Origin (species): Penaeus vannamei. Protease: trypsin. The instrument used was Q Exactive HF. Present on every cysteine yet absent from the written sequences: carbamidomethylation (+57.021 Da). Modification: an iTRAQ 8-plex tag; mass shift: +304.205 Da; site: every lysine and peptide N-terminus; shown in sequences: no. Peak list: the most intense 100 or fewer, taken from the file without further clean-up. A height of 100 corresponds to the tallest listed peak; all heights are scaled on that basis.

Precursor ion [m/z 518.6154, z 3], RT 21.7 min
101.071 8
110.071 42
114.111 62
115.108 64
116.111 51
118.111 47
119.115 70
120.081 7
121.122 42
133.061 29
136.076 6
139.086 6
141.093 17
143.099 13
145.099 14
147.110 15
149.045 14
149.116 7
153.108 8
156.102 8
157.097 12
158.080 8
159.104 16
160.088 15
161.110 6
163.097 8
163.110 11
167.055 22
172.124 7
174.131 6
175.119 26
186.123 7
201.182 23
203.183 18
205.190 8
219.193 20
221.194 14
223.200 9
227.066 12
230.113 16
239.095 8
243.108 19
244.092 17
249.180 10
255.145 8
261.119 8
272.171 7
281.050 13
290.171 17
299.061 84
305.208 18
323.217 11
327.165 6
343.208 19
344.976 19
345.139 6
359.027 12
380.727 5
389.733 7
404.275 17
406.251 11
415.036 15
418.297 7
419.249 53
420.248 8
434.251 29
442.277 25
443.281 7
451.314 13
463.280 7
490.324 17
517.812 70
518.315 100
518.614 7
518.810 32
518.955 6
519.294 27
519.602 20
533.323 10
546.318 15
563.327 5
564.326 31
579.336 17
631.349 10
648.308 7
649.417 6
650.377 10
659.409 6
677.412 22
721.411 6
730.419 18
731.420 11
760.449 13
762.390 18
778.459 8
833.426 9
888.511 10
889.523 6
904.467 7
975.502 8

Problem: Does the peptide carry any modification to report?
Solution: Negative.

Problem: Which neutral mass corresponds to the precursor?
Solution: It comes to 1552.824 Da, via (m/z − 1.00728) × 3.

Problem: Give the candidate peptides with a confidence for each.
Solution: EVGGDAAAHVAPR
Conf.: 99%

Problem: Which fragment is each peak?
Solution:
119.115: reporter ion
115.108: reporter ion
114.111: reporter ion
116.111: reporter ion
118.111: reporter ion
121.122: reporter ion
110.071: imm. H
434.251: b1
175.119: y1
442.277: y4
343.208: y3
762.390: b5
244.092: internal GDA
290.171: y5++
579.336: y5
650.377: y6
533.323: b2
833.426: b6
975.502: b8
255.145: y2-NH3
443.281: y4 13C
904.467: b7
518.614: prec+++
272.171: y2
721.411: y7